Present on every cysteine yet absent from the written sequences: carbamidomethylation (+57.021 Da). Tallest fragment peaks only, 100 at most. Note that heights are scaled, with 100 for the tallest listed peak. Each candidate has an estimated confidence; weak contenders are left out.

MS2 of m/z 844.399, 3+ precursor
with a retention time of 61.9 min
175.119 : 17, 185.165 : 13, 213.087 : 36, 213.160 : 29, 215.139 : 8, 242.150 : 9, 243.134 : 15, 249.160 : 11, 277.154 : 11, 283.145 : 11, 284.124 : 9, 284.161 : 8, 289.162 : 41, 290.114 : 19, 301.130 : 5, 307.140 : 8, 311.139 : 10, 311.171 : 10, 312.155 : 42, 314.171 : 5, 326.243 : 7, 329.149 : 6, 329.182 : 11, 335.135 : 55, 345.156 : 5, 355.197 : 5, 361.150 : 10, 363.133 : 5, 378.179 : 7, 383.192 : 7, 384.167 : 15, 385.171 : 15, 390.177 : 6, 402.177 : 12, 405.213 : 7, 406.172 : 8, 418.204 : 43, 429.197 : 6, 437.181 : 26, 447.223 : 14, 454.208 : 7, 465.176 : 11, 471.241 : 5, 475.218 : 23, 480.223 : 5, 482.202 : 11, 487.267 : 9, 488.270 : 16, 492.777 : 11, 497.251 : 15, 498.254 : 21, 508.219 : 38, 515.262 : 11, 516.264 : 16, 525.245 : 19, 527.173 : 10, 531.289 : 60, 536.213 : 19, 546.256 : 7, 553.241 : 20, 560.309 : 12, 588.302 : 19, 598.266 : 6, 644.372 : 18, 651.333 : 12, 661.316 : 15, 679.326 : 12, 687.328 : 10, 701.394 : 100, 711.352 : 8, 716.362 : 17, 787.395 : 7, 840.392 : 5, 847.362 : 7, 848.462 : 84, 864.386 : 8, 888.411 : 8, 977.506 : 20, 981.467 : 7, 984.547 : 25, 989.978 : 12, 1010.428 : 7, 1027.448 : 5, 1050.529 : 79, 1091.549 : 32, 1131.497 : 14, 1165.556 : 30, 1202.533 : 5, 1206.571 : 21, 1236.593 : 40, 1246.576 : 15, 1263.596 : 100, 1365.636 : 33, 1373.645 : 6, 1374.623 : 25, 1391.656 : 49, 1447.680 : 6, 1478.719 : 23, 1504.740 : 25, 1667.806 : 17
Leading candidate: GNYFAPDVYLQGDNEFGLLENR (firm)
Molecular formula: C114H163N29O37
Cleavages seen: 17 of 21
Neutral mass: 2530.175 Da
Order not shown by the fragments: G1-Y3, P6-V8
Labelled peaks: y1 (175.119); internal PD (213.087); internal LE-CO (215.139); internal LQ (242.150); internal LE (243.134); internal YL-CO (249.160); internal YL (277.154); internal YF-CO (283.145); internal APD (284.124); y2 (289.162); a3 (307.140); internal YF (311.139); internal PDV (312.155); b3 (335.135); internal APDV (383.192); internal YLQ (405.213); y3 (418.204); internal EFGL (447.223); a4 (454.208); b4-NH3 (465.176); internal PDVY (475.218); b4 (482.202); a5 (525.245); y4 (531.289); b5-NH3 (536.213); b5 (553.241); internal PDVYL (588.302); y5 (644.372); y12-H2O(2+) (687.328); y6 (701.394); internal PDVYLQ (716.362); b8-NH3 (847.362); y7 (848.462); b8 (864.386); y8 (977.506); y17-NH3(2+) (981.467); y17(2+) (989.978); b9-NH3 (1010.428); b9 (1027.448); y9 (1091.549); y10 (1206.571); y11-NH3 (1246.576); y11 (1263.596); y12-H2O (1373.645); y12-NH3 (1374.623); y12 (1391.656); y13 (1504.740); y14 (1667.806)

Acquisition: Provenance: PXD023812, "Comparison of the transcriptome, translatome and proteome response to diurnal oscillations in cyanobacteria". Sample source (organism): Synechocystis sp. PCC 6803 substr. GT-I. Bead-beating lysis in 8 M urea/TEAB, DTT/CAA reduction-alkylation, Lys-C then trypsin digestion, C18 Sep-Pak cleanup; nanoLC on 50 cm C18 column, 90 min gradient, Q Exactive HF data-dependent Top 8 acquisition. Conditions of this sample: strain: PCC 6803 substrain GT-I; material: cells; medium: BG-11; setting: turbidostat photobioreactor, artificial day-night light regime, 7% CO2. Proteolytic enzyme: trypsin. The instrument was Q Exactive HF, and the fragmentation method was HCD.